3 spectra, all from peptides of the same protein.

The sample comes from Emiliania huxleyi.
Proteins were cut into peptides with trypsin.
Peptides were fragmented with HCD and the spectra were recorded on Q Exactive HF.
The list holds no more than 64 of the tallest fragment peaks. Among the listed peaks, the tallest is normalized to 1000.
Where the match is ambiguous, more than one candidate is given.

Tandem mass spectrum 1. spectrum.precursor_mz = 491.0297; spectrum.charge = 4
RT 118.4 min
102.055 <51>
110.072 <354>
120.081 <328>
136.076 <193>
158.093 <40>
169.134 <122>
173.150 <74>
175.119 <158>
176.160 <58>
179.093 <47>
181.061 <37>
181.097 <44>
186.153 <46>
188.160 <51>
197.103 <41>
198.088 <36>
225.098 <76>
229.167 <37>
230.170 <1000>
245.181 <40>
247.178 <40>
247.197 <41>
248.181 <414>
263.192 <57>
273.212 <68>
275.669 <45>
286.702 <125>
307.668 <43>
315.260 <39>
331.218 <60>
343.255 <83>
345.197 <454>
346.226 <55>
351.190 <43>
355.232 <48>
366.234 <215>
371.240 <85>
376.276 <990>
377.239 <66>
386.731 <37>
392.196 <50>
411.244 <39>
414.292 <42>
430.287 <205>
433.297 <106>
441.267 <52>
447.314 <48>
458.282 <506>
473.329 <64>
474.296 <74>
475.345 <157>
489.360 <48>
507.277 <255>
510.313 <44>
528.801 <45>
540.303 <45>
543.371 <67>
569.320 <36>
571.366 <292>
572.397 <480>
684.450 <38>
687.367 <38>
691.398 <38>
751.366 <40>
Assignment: (+229.16)-DLILNM(+15.99)GYSHPVK(+229.16) (prob. 99%)
Ion assignments:
102.055 <51> n/a
110.072 <354> immonium H
120.081 <328> n/a
136.076 <193> immonium Y
158.093 <40> n/a
169.134 <122> n/a
173.150 <74> n/a
175.119 <158> n/a
176.160 <58> n/a
179.093 <47> n/a
181.061 <37> n/a
181.097 <44> n/a
186.153 <46> n/a
188.160 <51> n/a
197.103 <41> int SH-CO
198.088 <36> n/a
225.098 <76> int SH
229.167 <37> n/a
230.170 <1000> intact tag
245.181 <40> n/a
247.178 <40> n/a
247.197 <41> n/a
248.181 <414> n/a
263.192 <57> n/a
273.212 <68> n/a
275.669 <45> n/a
286.702 <125> y3 2+
307.668 <43> n/a
315.260 <39> n/a
331.218 <60> n/a
343.255 <83> n/a
345.197 <454> b1
346.226 <55> n/a
351.190 <43> n/a
355.232 <48> y4 2+
366.234 <215> n/a
371.240 <85> n/a
376.276 <990> y1
377.239 <66> n/a
386.731 <37> n/a
392.196 <50> n/a
411.244 <39> n/a
414.292 <42> n/a
430.287 <205> a2
433.297 <106> n/a
441.267 <52> n/a
447.314 <48> n/a
458.282 <506> b2
473.329 <64> n/a
474.296 <74> n/a
475.345 <157> y2
489.360 <48> n/a
507.277 <255> n/a
510.313 <44> n/a
528.801 <45> n/a
540.303 <45> n/a
543.371 <67> a3
569.320 <36> n/a
571.366 <292> b3
572.397 <480> y3
684.450 <38> b4
687.367 <38> n/a
691.398 <38> n/a
751.366 <40> n/a

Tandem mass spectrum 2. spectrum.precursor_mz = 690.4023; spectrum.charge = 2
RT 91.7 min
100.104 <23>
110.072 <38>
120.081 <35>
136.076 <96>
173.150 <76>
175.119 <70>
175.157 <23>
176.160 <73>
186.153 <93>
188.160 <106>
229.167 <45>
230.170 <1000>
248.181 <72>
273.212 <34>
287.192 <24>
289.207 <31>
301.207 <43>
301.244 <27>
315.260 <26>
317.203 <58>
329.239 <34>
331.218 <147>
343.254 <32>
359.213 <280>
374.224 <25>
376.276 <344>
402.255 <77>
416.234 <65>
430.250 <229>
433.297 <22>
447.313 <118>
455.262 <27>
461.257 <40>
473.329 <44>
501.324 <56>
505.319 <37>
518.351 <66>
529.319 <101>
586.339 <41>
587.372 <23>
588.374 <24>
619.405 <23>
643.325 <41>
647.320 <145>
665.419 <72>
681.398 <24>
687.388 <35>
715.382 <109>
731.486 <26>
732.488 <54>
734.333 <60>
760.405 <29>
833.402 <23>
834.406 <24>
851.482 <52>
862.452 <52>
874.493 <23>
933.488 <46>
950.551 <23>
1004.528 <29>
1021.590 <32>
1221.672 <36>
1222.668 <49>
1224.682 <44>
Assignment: (+229.16)-EAVGEFAAK(+229.16) (prob. 99%)
Ion assignments:
100.104 <23> n/a
110.072 <38> n/a
120.081 <35> immonium F
136.076 <96> n/a
173.150 <76> n/a
175.119 <70> n/a
175.157 <23> n/a
176.160 <73> n/a
186.153 <93> n/a
188.160 <106> n/a
229.167 <45> n/a
230.170 <1000> intact tag
248.181 <72> n/a
273.212 <34> n/a
287.192 <24> n/a
289.207 <31> n/a
301.207 <43> n/a
301.244 <27> n/a
315.260 <26> n/a
317.203 <58> n/a
329.239 <34> n/a
331.218 <147> a1
343.254 <32> n/a
359.213 <280> b1
374.224 <25> n/a
376.276 <344> y1
402.255 <77> a2
416.234 <65> n/a
430.250 <229> b2
433.297 <22> n/a
447.313 <118> y2
455.262 <27> n/a
461.257 <40> n/a
473.329 <44> n/a
501.324 <56> a3
505.319 <37> n/a
518.351 <66> y3
529.319 <101> b3
586.339 <41> b4
587.372 <23> n/a
588.374 <24> n/a
619.405 <23> n/a
643.325 <41> n/a
647.320 <145> n/a
665.419 <72> y4
681.398 <24> precursor-H2O 2+
687.388 <35> a5
715.382 <109> b5
731.486 <26> n/a
732.488 <54> n/a
734.333 <60> n/a
760.405 <29> n/a
833.402 <23> n/a
834.406 <24> n/a
851.482 <52> y6
862.452 <52> b6
874.493 <23> n/a
933.488 <46> b7
950.551 <23> y7
1004.528 <29> b8
1021.590 <32> y8
1221.672 <36> n/a
1222.668 <49> n/a
1224.682 <44> n/a

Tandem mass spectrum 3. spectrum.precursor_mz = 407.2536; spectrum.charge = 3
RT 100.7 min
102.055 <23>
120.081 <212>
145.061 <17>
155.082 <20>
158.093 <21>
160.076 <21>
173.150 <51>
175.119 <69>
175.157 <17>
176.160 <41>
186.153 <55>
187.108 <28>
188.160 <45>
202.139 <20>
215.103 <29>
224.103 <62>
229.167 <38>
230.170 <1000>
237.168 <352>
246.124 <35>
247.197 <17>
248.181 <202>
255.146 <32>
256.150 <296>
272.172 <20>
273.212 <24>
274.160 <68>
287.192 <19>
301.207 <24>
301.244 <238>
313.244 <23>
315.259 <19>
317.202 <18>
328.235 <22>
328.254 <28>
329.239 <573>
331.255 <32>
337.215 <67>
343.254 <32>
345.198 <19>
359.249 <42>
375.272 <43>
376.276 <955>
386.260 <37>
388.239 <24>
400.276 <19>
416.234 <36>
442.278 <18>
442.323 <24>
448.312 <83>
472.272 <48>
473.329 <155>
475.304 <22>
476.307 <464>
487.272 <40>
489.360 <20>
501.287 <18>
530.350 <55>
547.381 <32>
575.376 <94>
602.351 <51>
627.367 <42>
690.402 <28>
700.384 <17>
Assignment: (+229.16)-VFVDGPK(+229.16) (prob. 99%)
Ion assignments:
102.055 <23> n/a
120.081 <212> immonium F
145.061 <17> n/a
155.082 <20> int GP
158.093 <21> n/a
160.076 <21> n/a
173.150 <51> n/a
175.119 <69> n/a
175.157 <17> n/a
176.160 <41> n/a
186.153 <55> n/a
187.108 <28> int VD-CO
188.160 <45> n/a
202.139 <20> n/a
215.103 <29> int VD
224.103 <62> n/a
229.167 <38> n/a
230.170 <1000> intact tag
237.168 <352> y2 2+
246.124 <35> n/a
247.197 <17> n/a
248.181 <202> n/a
255.146 <32> n/a
256.150 <296> n/a
272.172 <20> n/a
273.212 <24> n/a
274.160 <68> n/a
287.192 <19> n/a
301.207 <24> n/a
301.244 <238> a1
313.244 <23> n/a
315.259 <19> n/a
317.202 <18> n/a
328.235 <22> n/a
328.254 <28> n/a
329.239 <573> b1
331.255 <32> n/a
337.215 <67> n/a
343.254 <32> n/a
345.198 <19> n/a
359.249 <42> y1-NH3
375.272 <43> n/a
376.276 <955> y1
386.260 <37> n/a
388.239 <24> n/a
400.276 <19> n/a
416.234 <36> n/a
442.278 <18> n/a
442.323 <24> n/a
448.312 <83> a2
472.272 <48> n/a
473.329 <155> y2
475.304 <22> n/a
476.307 <464> b2
487.272 <40> n/a
489.360 <20> n/a
501.287 <18> n/a
530.350 <55> y3
547.381 <32> a3
575.376 <94> b3
602.351 <51> n/a
627.367 <42> y4-H2O
690.402 <28> b4
700.384 <17> n/a

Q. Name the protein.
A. Large ribosomal subunit protein uL6c (rpl6, Q4G353).

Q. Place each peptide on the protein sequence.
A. VFVDGPK (24-30), DLILNMGYSHPVK (104-116), EAVGEFAAK (141-149).

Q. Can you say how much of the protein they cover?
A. 16% (29 of 181 residues).